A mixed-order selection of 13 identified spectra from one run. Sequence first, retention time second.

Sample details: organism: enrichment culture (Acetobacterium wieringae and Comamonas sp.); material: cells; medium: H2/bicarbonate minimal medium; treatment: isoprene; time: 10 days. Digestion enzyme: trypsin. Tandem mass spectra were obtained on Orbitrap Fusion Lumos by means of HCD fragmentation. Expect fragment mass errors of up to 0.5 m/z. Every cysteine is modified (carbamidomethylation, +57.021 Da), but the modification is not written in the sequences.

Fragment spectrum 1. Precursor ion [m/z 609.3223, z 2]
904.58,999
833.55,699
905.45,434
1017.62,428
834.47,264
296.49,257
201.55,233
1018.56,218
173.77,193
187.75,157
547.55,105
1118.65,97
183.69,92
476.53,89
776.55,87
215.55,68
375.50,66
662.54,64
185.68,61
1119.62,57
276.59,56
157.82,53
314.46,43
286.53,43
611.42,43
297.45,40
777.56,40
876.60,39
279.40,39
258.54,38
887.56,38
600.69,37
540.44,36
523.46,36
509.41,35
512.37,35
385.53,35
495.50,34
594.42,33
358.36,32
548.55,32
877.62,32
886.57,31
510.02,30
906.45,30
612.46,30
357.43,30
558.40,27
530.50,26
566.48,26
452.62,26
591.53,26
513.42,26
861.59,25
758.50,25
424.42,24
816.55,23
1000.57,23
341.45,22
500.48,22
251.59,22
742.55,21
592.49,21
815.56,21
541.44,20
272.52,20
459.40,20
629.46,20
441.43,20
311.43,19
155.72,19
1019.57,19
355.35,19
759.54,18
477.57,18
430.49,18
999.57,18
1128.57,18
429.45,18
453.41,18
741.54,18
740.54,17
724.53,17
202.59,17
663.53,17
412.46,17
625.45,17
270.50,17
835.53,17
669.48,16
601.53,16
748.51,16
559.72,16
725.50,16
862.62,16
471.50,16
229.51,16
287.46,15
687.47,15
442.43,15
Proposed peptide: VTIAGNDATVEK
ID confidence: 99%
Peak assignments:
375.50  y3
476.53  y4
547.55  y5
662.54  y6
776.55  y7
833.55  y8
904.58  y9
1017.62  y10
1118.65  y11
201.55  b2
314.46  b3
385.53  b4
742.55  b8
358.36  y3-NH3
530.50  y5-NH3
758.50  y7-H2O
816.55  y8-NH3
886.57  y9-H2O
887.56  y9-NH3
296.49  b3-H2O
424.42  b5-H2O
286.53  a3
477.57  y4 13C
548.55  y5 13C
663.53  y6 13C
777.56  y7 13C
834.47  y8 13C
905.45  y9 13C
1018.56  y10 13C
1119.62  y11 13C
Eluted at 26.0 min

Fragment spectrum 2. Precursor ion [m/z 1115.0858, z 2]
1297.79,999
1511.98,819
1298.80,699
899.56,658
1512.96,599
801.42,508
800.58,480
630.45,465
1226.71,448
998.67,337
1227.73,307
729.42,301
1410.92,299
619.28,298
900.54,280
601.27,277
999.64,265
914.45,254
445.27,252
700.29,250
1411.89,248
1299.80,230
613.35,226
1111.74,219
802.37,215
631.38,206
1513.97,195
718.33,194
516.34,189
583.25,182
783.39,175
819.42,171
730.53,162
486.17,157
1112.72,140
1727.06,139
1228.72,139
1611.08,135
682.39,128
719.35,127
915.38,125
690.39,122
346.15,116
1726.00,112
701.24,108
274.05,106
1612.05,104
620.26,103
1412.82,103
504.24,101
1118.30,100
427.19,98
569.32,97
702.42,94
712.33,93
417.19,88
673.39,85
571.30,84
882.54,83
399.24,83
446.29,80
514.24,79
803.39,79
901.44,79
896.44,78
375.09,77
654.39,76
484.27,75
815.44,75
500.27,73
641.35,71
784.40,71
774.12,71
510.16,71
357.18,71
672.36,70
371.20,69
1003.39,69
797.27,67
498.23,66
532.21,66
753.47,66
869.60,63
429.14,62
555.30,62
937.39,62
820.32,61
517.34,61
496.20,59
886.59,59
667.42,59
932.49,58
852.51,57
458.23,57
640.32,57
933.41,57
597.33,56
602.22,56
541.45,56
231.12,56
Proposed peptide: SGETEDVTIADLVVAVNAGQIK
ID confidence: 99%
Peak assignments:
445.27  y4
516.34  y5
630.45  y6
729.42  y7
800.58  y8
899.56  y9
998.67  y10
1111.74  y11
1226.71  y12
1297.79  y13
1410.92  y14
1511.98  y15
1611.08  y16
1726.00  y17
274.05  b3
375.09  b4
504.24  b5
619.28  b6
718.33  b7
819.42  b8
932.49  b9
1003.39  b10
371.20  y3-NH3
613.35  y6-NH3
783.39  y8-NH3
882.54  y9-NH3
357.18  b4-H2O
486.17  b5-H2O
601.27  b6-H2O
700.29  b7-H2O
801.42  b8-H2O
914.45  b9-H2O
690.39  a7
446.29  y4 13C
517.34  y5 13C
620.26  b6 13C
631.38  y6 13C
701.24  b7-H2O 13C
730.53  y7 13C
784.40  y8-NH3 13C
802.37  b8-H2O 13C
820.32  b8 13C
900.54  y9 13C
915.38  b9-H2O 13C
999.64  y10 13C
1112.72  y11 13C
1227.73  y12 13C
1298.80  y13 13C
1411.89  y14 13C
1512.96  y15 13C
1612.05  y16 13C
1727.06  y17 13C
Eluted at 43.0 min

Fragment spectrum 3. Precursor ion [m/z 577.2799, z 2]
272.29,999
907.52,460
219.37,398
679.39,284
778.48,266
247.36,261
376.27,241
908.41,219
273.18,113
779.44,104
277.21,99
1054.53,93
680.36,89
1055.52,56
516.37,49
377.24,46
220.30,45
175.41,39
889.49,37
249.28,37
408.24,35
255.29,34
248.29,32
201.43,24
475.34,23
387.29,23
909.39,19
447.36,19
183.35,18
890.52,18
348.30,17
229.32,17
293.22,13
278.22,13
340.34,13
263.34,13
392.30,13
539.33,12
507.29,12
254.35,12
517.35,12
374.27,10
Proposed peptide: VFEVYEDPR
ID confidence: 99%
Peak assignments:
175.41  y1
272.29  y2
387.29  y3
516.37  y4
679.39  y5
778.48  y6
907.52  y7
1054.53  y8
247.36  b2
376.27  b3
475.34  b4
255.29  y2-NH3
889.49  y7-H2O
219.37  a2
348.30  a3
377.24  b3 13C
517.35  y4 13C
680.36  y5 13C
779.44  y6 13C
908.41  y7 13C
1055.52  y8 13C
Eluted at 30.6 min

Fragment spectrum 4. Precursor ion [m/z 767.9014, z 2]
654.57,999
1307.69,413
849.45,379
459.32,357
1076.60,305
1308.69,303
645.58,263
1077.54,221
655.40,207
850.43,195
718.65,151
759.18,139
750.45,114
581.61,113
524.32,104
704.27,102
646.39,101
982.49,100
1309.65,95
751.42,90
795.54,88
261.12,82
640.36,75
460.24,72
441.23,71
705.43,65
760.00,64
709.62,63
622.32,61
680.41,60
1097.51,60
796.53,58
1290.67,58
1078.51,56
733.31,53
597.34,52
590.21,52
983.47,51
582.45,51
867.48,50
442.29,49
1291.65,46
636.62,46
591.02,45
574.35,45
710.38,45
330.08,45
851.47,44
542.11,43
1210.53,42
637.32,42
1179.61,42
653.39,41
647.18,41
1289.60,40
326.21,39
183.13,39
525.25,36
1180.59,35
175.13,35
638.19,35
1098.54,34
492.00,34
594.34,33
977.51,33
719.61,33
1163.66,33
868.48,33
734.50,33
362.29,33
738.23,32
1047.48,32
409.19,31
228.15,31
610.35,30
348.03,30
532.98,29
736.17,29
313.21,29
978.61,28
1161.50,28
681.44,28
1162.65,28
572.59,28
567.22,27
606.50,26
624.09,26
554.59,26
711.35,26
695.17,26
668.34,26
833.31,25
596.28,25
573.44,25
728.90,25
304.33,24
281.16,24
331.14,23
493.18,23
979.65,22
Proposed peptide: VKPLDDRHDPTNK
ID confidence: 99%
Peak assignments:
261.12  y2
362.29  y3
459.32  y4
574.35  y5
867.48  y7
982.49  y8
1097.51  y9
1210.53  y10
1307.69  y11
654.57  y11^2
718.65  y12^2
228.15  b2
668.34  b6
1076.60  b9
849.45  y7-H2O
1289.60  y11-H2O
1290.67  y11-NH3
645.58  y11-H2O^2
640.36  a6
759.18  precursor-H2O^2
460.24  y4 13C
868.48  y7 13C
983.47  y8 13C
1077.54  b9 13C
1098.54  y9 13C
1291.65  y11-NH3 13C
1308.69  y11 13C
Eluted at 21.1 min

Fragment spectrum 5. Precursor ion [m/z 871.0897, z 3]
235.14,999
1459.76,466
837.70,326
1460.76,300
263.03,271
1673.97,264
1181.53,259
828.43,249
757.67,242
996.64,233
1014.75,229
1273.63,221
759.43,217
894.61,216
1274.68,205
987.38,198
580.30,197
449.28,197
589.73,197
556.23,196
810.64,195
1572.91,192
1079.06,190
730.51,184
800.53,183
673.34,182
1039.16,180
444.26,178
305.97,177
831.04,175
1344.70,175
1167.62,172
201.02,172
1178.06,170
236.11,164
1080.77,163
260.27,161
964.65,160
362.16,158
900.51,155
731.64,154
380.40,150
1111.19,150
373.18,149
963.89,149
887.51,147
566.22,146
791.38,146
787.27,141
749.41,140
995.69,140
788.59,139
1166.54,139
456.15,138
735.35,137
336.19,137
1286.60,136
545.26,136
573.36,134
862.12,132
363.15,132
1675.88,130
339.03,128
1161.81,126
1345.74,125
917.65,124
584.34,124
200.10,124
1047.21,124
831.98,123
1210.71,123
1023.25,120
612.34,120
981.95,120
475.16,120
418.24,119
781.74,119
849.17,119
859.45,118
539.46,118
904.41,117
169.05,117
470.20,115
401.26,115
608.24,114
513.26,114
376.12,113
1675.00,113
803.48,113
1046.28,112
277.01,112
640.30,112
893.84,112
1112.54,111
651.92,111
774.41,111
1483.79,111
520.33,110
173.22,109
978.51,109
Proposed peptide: DFEGATGM[+15.9949]ITIDANGDATKNEAIIK
ID confidence: 99%
Peak assignments:
260.27  y2
373.18  y3
444.26  y4
573.36  y5
1273.63  y12
1344.70  y13
1459.76  y14
730.51  y14^2
1572.91  y15
787.27  y15^2
1673.97  y16
837.70  y16^2
263.03  b2
449.28  b4
235.14  a2
520.33  b5 or b10^2
1274.68  y12 13C
1345.74  y13 13C
1460.76  y14 13C
1675.00  y16 13C
Eluted at 33.4 min

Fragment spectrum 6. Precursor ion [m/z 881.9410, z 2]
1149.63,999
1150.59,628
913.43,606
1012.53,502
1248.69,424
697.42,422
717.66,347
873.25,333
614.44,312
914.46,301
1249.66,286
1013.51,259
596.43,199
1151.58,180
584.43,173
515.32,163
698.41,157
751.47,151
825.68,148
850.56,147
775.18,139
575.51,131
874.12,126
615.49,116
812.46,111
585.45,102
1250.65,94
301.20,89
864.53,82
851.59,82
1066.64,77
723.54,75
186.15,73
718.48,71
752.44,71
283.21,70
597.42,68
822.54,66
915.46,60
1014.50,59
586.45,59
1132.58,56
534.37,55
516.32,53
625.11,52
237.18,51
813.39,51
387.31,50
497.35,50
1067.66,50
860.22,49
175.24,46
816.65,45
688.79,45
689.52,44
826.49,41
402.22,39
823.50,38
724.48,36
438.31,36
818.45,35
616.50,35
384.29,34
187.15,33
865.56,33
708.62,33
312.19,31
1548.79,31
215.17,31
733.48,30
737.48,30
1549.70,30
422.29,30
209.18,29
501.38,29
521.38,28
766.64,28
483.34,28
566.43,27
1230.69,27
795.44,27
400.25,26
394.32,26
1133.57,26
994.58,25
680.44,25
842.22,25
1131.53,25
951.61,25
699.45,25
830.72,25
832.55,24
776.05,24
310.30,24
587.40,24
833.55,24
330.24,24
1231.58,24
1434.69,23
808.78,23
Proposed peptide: LTDGKVHVTDYSNASR
ID confidence: 99%
Peak assignments:
175.24  y1
534.37  y5
697.42  y6
812.46  y7
913.43  y8
1012.53  y9
1149.63  y10
575.51  y10^2
1248.69  y11
717.66  y13^2
1548.79  y14
775.18  y14^2
825.68  y15^2
215.17  b2
330.24  b3
387.31  b4
515.32  b5
614.44  b6
751.47  b7
850.56  b8
951.61  b9
1066.64  b10
795.44  y7-NH3
994.58  y9-H2O
1131.53  y10-H2O
1132.58  y10-NH3
1230.69  y11-H2O
312.19  b3-H2O
497.35  b5-H2O
596.43  b6-H2O
733.48  b7-H2O
832.55  b8-H2O
723.54  a7
822.54  a8
873.25  precursor-H2O^2
615.49  b6 13C
698.41  y6 13C
752.44  b7 13C
813.39  y7 13C
851.59  b8 13C
914.46  y8 13C
1013.51  y9 13C
1067.66  b10 13C
1133.57  y10-NH3 13C
1150.59  y10 13C
1249.66  y11 13C
1549.70  y14 13C
Eluted at 24.6 min

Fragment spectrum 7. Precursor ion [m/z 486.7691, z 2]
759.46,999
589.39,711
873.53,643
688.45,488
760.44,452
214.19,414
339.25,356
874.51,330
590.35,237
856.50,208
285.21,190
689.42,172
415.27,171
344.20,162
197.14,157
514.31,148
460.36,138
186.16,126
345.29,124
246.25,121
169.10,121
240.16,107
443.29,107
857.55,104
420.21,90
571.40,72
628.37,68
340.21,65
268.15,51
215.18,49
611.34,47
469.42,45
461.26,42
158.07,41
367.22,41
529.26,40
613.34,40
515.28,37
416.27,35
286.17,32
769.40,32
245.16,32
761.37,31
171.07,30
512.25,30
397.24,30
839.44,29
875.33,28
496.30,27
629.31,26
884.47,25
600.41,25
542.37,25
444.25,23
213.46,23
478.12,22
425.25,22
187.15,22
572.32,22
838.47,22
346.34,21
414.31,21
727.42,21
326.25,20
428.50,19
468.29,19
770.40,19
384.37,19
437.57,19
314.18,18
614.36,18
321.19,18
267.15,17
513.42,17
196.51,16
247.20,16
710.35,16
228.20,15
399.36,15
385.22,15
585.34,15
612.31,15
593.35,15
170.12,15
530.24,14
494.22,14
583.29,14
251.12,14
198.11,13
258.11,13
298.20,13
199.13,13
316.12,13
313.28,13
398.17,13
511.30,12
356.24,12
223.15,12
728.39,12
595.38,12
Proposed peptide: VNAVEDVVK
ID confidence: 90%
Peak assignments:
246.25  y2
345.29  y3
460.36  y4
589.39  y5
688.45  y6
759.46  y7
873.53  y8
214.19  b2
285.21  b3
628.37  b6
727.42  b7
443.29  y4-NH3
571.40  y5-H2O
856.50  y8-NH3
197.14  b2-NH3
268.15  b3-NH3
367.22  b4-NH3
496.30  b5-NH3
611.34  b6-NH3
186.16  a2
600.41  a6
444.25  y4-NH3 13C
461.26  y4 13C
590.35  y5 13C
612.31  b6-NH3 13C
629.31  b6 13C
689.42  y6 13C
728.39  b7 13C
760.44  y7 13C
857.55  y8-NH3 13C
874.51  y8 13C
Eluted at 28.0 min

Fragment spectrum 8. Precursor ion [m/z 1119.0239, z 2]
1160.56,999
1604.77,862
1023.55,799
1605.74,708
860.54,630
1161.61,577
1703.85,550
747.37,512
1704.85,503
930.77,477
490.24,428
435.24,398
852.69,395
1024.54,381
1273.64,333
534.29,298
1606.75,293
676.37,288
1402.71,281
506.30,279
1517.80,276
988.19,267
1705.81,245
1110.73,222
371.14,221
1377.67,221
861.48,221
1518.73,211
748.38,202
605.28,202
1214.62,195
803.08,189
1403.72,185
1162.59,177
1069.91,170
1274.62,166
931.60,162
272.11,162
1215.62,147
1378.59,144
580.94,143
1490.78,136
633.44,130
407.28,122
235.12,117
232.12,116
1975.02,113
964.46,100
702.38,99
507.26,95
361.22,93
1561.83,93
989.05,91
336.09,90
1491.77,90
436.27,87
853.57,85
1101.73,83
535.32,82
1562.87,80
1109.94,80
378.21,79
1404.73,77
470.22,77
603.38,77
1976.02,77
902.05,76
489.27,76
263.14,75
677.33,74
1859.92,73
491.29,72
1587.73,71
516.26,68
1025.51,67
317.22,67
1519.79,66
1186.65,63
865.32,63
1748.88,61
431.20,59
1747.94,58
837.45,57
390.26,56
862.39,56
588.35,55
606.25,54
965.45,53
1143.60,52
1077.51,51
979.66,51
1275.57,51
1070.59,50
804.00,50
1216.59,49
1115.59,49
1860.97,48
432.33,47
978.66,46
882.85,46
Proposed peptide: VYDGVVSDEIHYLAADEEGR
ID confidence: 99%
Peak assignments:
232.12  y2
361.22  y3
490.24  y4
605.28  y5
676.37  y6
747.37  y7
860.54  y8
1023.55  y9
1160.56  y10
580.94  y10^2
1273.64  y11
1402.71  y12
1517.80  y13
1604.77  y14
803.08  y14^2
1703.85  y15
852.69  y15^2
902.05  y16^2
1859.92  y17
930.77  y17^2
1975.02  y18
988.19  y18^2
263.14  b2
378.21  b3
435.24  b4
534.29  b5
633.44  b6
964.46  b9
1077.51  b10
1214.62  b11
1377.67  b12
1490.78  b13
1561.83  b14
1747.94  b16
588.35  y5-NH3
1143.60  y10-NH3
1587.73  y14-NH3
516.26  b5-H2O
702.38  b7-H2O
235.12  a2
407.28  a4
506.30  a5
1186.65  a11
1109.94  precursor-H2O^2
436.27  b4 13C
491.29  y4 13C
535.32  b5 13C
606.25  y5 13C
677.33  y6 13C
748.38  y7 13C
861.48  y8 13C
965.45  b9 13C
1024.54  y9 13C
1161.61  y10 13C
1215.62  b11 13C
1274.62  y11 13C
1378.59  b12 13C
1403.72  y12 13C
1491.77  b13 13C
1518.73  y13 13C
1562.87  b14 13C
1605.74  y14 13C
1704.85  y15 13C
1748.88  b16 13C
1860.97  y17 13C
1976.02  y18 13C
Eluted at 36.0 min

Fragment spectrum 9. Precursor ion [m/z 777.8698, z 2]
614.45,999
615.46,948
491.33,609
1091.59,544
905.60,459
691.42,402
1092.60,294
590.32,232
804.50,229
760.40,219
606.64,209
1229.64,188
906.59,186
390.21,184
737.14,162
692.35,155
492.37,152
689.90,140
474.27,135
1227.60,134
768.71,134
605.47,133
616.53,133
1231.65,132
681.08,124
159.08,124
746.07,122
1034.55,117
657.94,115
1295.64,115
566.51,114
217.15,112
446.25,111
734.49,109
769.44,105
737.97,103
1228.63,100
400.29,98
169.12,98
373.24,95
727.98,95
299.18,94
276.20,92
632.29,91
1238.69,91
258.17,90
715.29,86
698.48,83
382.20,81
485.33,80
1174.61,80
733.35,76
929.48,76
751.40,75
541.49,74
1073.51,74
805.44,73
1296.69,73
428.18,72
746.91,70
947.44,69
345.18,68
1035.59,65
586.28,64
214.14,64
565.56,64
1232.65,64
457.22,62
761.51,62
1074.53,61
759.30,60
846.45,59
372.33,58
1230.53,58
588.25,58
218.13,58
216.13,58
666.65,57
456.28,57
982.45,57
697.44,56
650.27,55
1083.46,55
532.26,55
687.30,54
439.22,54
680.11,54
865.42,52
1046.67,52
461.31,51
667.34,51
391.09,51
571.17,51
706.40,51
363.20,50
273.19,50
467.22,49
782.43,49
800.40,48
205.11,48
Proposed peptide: TGTGM[+15.9949]GETLTVTNEK
ID confidence: 99%
Peak assignments:
276.20  y2
390.21  y3
491.33  y4
590.32  y5
691.42  y6
804.50  y7
905.60  y8
1034.55  y9
1091.59  y10
1238.69  y11
1295.64  y12
159.08  b2
650.27  b7
751.40  b8
258.17  y2-H2O
372.33  y3-H2O
373.24  y3-NH3
474.27  y4-NH3
1073.51  y10-H2O
299.18  b4-H2O
446.25  b5-H2O
632.29  b7-H2O
733.35  b8-H2O
846.45  b9-H2O
947.44  b10-H2O
1046.67  b11-H2O
391.09  y3 13C
492.37  y4 13C
692.35  y6 13C
805.44  y7 13C
906.59  y8 13C
1035.59  y9 13C
1092.60  y10 13C
1296.69  y12 13C
Eluted at 25.9 min

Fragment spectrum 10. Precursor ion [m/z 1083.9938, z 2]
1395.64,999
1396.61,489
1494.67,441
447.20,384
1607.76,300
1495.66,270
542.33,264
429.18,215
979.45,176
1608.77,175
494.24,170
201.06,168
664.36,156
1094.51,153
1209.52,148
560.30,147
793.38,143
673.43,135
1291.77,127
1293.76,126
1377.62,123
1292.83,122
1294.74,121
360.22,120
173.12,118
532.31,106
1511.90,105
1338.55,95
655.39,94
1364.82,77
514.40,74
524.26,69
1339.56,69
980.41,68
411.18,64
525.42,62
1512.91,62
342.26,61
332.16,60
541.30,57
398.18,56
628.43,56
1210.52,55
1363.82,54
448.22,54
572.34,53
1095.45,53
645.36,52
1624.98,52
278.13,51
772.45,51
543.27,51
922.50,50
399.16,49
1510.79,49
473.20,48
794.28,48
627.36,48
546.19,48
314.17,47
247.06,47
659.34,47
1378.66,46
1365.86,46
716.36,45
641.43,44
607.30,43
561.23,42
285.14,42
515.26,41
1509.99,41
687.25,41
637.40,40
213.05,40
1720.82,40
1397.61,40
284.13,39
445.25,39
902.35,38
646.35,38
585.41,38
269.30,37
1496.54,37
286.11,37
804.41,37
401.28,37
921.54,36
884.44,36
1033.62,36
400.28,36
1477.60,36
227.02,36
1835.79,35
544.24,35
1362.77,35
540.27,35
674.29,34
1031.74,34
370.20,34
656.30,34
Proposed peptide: SIMDILVGEDDGEEGLSEMK
ID confidence: 99%
Peak assignments:
278.13  y2
494.24  y4
607.30  y5
664.36  y6
793.38  y7
922.50  y8
979.45  y9
1094.51  y10
1209.52  y11
1338.55  y12
1395.64  y13
1494.67  y14
1607.76  y15
804.41  y15^2
1720.82  y16
1835.79  y17
201.06  b2
332.16  b3
447.20  b4
560.30  b5
673.43  b6
772.45  b7
1377.62  y13-H2O
1477.60  y14-NH3
314.17  b3-H2O
429.18  b4-H2O
542.33  b5-H2O
655.39  b6-H2O
173.12  a2
532.31  a5
645.36  a6
448.22  b4 13C
561.23  b5 13C
656.30  b6-H2O 13C
674.29  b6 13C
794.28  y7 13C
980.41  y9 13C
1095.45  y10 13C
1210.52  y11 13C
1339.56  y12 13C
1396.61  y13 13C
1495.66  y14 13C
1608.77  y15 13C
Eluted at 41.2 min

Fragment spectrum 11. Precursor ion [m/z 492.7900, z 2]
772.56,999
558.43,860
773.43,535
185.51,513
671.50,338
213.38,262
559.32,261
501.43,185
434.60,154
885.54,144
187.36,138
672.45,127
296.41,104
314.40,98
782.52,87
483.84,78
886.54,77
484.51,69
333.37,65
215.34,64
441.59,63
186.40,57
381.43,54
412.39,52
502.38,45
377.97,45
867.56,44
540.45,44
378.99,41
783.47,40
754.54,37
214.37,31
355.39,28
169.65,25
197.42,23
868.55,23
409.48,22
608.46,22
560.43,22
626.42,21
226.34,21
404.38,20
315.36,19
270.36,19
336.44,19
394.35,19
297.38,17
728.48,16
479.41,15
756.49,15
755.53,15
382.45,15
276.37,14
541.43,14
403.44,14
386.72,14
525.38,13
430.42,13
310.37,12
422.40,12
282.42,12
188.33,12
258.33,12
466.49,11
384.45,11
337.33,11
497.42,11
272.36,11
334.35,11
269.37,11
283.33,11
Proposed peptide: VLTIGPAGEK
ID confidence: 99%
Peak assignments:
333.37  y3
404.38  y4
501.43  y5
558.43  y6
671.50  y7
772.56  y8
885.54  y9
213.38  b2
314.40  b3
540.45  y6-H2O
754.54  y8-H2O
867.56  y9-H2O
434.60  y9-H2O^2
296.41  b3-H2O
409.48  b4-H2O
185.51  a2
502.38  y5 13C
559.32  y6 13C
672.45  y7 13C
773.43  y8 13C
886.54  y9 13C
Eluted at 29.1 min

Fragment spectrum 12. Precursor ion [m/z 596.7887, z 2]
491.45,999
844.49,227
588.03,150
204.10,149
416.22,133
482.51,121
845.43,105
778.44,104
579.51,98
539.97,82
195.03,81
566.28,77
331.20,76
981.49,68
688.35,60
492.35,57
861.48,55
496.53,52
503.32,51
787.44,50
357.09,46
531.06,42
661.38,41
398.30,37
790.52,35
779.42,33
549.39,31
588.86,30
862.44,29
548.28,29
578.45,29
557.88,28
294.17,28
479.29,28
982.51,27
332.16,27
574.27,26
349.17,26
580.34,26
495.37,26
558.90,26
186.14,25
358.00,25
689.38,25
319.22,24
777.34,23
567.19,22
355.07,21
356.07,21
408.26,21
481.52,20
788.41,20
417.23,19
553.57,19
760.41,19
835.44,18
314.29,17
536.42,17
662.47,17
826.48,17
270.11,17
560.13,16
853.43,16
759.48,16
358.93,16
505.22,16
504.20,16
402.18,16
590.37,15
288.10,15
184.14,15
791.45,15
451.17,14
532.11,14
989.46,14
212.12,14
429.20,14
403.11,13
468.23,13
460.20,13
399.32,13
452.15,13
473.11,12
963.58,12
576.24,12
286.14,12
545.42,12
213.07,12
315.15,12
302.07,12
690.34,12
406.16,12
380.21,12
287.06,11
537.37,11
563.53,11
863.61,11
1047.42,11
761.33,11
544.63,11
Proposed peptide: NPHGVNASPDGK
ID confidence: 99%
Peak assignments:
204.10  y2
319.22  y3
416.22  y4
503.32  y5
574.27  y6
688.35  y7
787.44  y8
844.49  y9
981.49  y10
491.45  y10^2
539.97  y11^2
349.17  b3
777.34  b8
186.14  y2-H2O
398.30  y4-H2O
482.51  y10-H2O^2
195.03  b2-NH3
331.20  b3-H2O
588.03  precursor-H2O^2
399.32  y4-H2O 13C
417.23  y4 13C
504.20  y5 13C
689.38  y7 13C
788.41  y8 13C
845.43  y9 13C
982.51  y10 13C
Eluted at 20.4 min

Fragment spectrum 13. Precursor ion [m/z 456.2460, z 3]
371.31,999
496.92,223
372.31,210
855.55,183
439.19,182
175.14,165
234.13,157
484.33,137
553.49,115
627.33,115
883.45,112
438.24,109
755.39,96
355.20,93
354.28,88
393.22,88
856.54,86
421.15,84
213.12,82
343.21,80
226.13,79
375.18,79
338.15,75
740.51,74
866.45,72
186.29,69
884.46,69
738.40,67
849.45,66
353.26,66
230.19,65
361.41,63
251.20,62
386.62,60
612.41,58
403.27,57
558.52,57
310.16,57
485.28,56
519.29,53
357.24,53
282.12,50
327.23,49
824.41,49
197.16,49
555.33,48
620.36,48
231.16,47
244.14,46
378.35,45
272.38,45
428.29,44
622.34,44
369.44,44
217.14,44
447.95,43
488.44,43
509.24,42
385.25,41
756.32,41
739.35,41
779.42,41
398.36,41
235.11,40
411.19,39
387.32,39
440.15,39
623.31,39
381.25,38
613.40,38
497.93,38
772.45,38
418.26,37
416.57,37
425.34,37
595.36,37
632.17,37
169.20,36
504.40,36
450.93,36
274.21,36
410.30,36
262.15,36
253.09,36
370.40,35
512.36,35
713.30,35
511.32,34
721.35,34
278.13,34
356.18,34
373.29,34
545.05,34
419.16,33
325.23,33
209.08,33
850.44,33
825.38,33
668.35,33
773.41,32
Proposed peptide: NFLHDQQIPVR
ID confidence: 99%
Peak assignments:
175.14  y1
274.21  y2
371.31  y3
484.33  y4
612.41  y5
740.51  y6
855.55  y7
496.92  y8^2
553.49  y9^2
262.15  b2
375.18  b3
512.36  b4
627.33  b5
755.39  b6
883.45  b7
354.28  y3-NH3
234.13  a2
372.31  y3 13C
485.28  y4 13C
756.32  b6 13C
856.54  y7 13C
884.46  b7 13C
Eluted at 30.0 min